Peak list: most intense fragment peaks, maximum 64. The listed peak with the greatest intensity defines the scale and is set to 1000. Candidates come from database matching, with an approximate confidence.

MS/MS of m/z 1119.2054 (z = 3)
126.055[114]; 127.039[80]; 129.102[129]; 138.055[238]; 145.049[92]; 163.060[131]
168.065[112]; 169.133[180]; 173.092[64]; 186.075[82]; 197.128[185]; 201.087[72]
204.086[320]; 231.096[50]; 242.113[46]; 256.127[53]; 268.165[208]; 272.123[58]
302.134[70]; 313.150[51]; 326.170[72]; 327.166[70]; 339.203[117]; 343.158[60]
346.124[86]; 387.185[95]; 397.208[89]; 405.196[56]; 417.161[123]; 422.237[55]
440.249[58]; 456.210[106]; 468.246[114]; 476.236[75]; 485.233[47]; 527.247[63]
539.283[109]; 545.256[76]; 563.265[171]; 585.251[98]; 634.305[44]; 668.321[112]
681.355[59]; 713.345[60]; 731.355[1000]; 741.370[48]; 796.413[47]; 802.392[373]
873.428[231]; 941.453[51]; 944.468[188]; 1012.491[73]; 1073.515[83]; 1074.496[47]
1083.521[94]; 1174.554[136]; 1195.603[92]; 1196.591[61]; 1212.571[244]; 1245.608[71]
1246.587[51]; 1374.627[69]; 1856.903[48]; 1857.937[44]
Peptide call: TEDAKPVEAAAEPVAATSATAEATEAAAPASAEEK
Estimated probability: 99%
Molecular formula: C140H227N37O58
Backbone bonds with an ion: 20 of 34
Protein: Conserved lysine-rich protein, putative (AFUA_4G12450, Q4WQD6)
Residues: 297-331
Precursor neutral mass: 3354.594 Da
Residues whose order the peaks leave open: T1-E2, P6-V7, E8-A9, P13-A21, E22-A23, E33-K35
Peak labels: [(129.102, "y1-H2O"), (169.133, "int(PV-CO)"), (173.092, "int(AT)"), (197.128, "int(PV)"), (201.087, "int(EA)"), (231.096, "b2"), (256.127, "int(PAS)"), (268.165, "int(PVA)"), (272.123, "int(EAA)"), (302.134, "int(TAE)"), (326.170, "int(PVE)"), (327.166, "int(APAS)"), (339.203, "int(PVAA)"), (343.158, "int(EAAA)"), (346.124, "b3"), (387.185, "y3-H2O"), (397.208, "int(PVEA)"), (405.196, "y3"), (417.161, "b4"), (440.249, "int(PVAAT)"), (456.210, "int(PASAE)"), (468.246, "int(PVEAA)"), (476.236, "y4"), (527.247, "b5-H2O"), (539.283, "int(PVEAAA)"), (545.256, "b5"), (563.265, "y5"), (585.251, "int(PASAEE)"), (634.305, "y6"), (713.345, "y7-H2O"), (731.355, "y7"), (741.370, "b7"), (802.392, "y8"), (873.428, "y9"), (941.453, "b9"), (944.468, "y10"), (1012.491, "b10"), (1073.515, "y11"), (1083.521, "b11"), (1174.554, "y12"), (1212.571, "b12"), (1374.627, "y14")]

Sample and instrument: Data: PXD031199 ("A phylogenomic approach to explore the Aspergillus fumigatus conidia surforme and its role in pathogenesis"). Recorded for this sample: material: conidial surface peptides (trypsin shaving); medium: potato dextrose agar. Enzyme: trypsin. Measurements were performed with Q Exactive HF as the instrument.